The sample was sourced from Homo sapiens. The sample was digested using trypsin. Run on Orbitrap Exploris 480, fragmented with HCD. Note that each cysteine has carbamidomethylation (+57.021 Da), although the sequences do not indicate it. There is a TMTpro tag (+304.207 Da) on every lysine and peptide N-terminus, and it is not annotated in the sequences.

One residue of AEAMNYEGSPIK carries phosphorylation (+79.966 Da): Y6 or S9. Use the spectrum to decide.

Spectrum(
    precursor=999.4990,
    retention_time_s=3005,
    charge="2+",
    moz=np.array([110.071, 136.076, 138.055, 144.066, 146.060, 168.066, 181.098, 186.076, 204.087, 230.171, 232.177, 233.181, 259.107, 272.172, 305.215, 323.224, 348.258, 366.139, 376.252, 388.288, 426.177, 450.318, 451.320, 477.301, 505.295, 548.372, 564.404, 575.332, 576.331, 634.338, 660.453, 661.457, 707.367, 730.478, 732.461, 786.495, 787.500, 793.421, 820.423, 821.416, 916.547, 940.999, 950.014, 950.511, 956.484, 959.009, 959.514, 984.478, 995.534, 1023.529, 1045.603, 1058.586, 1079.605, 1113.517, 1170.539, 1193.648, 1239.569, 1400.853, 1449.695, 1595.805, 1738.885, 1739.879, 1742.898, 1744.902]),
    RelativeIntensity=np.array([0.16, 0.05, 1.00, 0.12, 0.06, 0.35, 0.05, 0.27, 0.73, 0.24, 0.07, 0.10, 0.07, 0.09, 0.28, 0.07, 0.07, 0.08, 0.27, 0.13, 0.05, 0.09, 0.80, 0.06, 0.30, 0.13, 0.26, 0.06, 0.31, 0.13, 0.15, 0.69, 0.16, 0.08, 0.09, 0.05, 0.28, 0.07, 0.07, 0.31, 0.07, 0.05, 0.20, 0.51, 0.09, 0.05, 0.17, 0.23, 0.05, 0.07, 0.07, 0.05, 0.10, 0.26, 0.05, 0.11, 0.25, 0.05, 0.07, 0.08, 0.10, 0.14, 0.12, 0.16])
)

The position is S9, as in AEAMNYEGS[Phospho]PIK. Ion(s) b6 at 984.478, b7 at 1113.517 and b8 at 1170.539: match for S9, no match for Y6.

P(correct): 0.99
Fragment assignments:
136.08,Y immonium
305.22,tag ion
348.26,a1
376.25,b1
451.32,y1
477.30,a2
505.30,b2
564.40,y2
576.33,b3
661.46,y3
707.37,b4
730.48,y4-98
787.50,y5-98
793.42,a5
821.42,b5
916.55,y6-98
950.51,prec-98^2+
956.48,a6
984.48,b6
1079.61,y7-98
1113.52,b7
1170.54,b8
1193.65,y8-98
1239.57,b9-98
1449.70,b11-98